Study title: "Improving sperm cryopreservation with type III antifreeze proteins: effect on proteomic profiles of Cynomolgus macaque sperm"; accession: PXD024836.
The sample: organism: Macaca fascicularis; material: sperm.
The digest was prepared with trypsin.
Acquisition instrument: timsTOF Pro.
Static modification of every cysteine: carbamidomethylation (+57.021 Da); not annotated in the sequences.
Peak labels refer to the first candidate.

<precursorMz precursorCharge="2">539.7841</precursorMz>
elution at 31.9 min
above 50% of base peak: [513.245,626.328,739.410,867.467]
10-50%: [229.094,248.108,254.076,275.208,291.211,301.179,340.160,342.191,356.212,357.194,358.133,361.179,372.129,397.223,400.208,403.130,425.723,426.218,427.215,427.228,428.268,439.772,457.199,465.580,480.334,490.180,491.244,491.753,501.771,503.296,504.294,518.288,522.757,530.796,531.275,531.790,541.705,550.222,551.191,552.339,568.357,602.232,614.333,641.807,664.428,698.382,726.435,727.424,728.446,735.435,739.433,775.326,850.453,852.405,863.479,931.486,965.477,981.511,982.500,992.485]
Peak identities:
- b3+, 340.160
- y7-NH3++, 425.723
- y3+, 426.218
- y4+, 513.245
- precursor-NH3++, 531.275
- y5+, 626.328
- y6+, 739.410
- y7+, 867.467
- y8+, 981.511
Assignment: PNQLLSNHR
ID confidence: secure, 99%
Modifications: none | Monoisotopic mass: 1077.5679 Da | Intensity explained: 34% | Bonds covered: 6 of 8 | Specificity: one end was not made by the enzyme